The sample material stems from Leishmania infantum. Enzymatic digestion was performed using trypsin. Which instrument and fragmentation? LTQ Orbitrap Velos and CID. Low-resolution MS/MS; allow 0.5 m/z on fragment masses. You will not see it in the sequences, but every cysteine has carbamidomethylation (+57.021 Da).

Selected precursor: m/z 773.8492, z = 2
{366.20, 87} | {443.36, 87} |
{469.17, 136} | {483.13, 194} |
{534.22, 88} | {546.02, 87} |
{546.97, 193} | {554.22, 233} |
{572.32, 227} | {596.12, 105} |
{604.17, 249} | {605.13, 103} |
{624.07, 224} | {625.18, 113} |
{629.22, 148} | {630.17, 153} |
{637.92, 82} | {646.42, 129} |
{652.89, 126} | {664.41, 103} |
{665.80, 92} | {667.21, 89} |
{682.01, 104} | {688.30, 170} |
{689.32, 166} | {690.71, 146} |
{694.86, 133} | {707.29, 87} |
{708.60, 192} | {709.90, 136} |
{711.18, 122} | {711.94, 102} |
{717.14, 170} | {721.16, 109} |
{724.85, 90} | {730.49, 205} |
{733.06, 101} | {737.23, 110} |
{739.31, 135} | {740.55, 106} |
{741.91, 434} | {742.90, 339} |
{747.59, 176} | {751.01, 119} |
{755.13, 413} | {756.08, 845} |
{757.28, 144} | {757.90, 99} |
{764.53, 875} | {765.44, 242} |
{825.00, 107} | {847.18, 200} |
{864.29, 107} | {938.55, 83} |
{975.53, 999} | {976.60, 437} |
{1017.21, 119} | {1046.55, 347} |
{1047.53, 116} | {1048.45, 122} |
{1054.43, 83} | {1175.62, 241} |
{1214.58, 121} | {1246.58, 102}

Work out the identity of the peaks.
975.53 y9
1046.55 y10
1175.62 y11
1246.58 y12
624.07 y12++
694.86 y14++
730.49 y15++
572.32 b7
1054.43 b12
1214.58 b13
554.22 b7-H2O
764.53 precursor-H2O++
976.60 y9 isotope
1047.53 y10 isotope

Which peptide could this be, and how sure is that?
SAAAAEAPADQACADK [fairly confident]

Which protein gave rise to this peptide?
Hypothetical_protein_-_conserved (LINF_310016600, A0A6L0XWW9), residues 317 to 332.

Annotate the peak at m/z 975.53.
m/z 975.53: y9, the last 9 residues (PADQACADK), charge 1+.

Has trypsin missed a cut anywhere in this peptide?
No missed sites.